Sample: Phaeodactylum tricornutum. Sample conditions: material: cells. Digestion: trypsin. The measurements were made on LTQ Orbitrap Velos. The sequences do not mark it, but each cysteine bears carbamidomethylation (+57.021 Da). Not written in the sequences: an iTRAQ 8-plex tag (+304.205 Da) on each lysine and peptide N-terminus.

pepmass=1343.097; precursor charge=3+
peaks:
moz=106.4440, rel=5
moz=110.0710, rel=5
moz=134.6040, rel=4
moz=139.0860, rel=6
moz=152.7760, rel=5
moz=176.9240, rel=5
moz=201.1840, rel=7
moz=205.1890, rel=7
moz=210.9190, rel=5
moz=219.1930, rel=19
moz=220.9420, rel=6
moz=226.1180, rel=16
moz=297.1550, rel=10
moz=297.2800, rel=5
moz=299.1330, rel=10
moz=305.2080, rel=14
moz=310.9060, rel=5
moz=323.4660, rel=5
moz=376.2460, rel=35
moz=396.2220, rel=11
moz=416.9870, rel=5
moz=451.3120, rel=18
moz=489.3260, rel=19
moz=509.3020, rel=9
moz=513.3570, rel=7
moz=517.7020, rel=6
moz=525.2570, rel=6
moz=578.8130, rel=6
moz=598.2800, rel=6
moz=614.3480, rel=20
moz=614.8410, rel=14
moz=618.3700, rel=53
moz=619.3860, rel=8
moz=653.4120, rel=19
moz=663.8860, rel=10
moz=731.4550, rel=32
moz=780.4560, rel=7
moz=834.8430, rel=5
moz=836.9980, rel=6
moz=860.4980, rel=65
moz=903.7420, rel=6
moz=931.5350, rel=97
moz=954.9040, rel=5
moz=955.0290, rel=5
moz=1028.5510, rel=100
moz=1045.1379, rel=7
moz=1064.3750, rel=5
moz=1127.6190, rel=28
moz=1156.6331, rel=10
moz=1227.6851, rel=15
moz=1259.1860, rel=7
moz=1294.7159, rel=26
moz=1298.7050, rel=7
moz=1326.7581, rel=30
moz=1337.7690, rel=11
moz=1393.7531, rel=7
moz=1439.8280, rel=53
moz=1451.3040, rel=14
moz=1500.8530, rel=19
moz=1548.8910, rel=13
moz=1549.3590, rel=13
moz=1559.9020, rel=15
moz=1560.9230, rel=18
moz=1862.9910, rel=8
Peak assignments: 451.3120 -> y_1+ +K, 653.4120 -> y_3+ +TT, 1028.5510 -> y_6+ +PYD, 1127.6190 -> y_7+ +V, 1559.9020 -> y_8+ +K, 780.4560 -> y_8++, 836.9980 -> y_9++ +I, 1294.7159 -> y_17++, 376.2460 -> b_1+ +A, 489.3260 -> b_2+ +I, 618.3700 -> b_3+ +E, 731.4550 -> b_4+ +I, 860.4980 -> b_5+ +E, 931.5350 -> b_6+ +A, 1156.6331 -> b_8+ +PQ, 1227.6851 -> b_9+ +A, 1326.7581 -> b_10+ +V, 1439.8280 -> b_11+ +L, 1548.8910 -> b_23++, 226.1180 -> int. PQ, 297.1550 -> int. APQ, 299.1330 -> int. PNS, 396.2220 -> int. PQAV, 509.3020 -> int. PQAVL, 305.2080 -> whole tag
Interpretation: AIEIEAPQAVLPNSIFEVEIKVPYDTTK (prob. 99%)
PTMs: only the fixed ones
Calculated mass: 4026.2697 Da
Matched intensity: 70%
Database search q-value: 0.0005
Protein's organism: Phaeodactylum tricornutum
Precursor neutral mass: 4026.269 Da
Order not shown by the fragments: P7-Q8, P12-E19, Y24-D25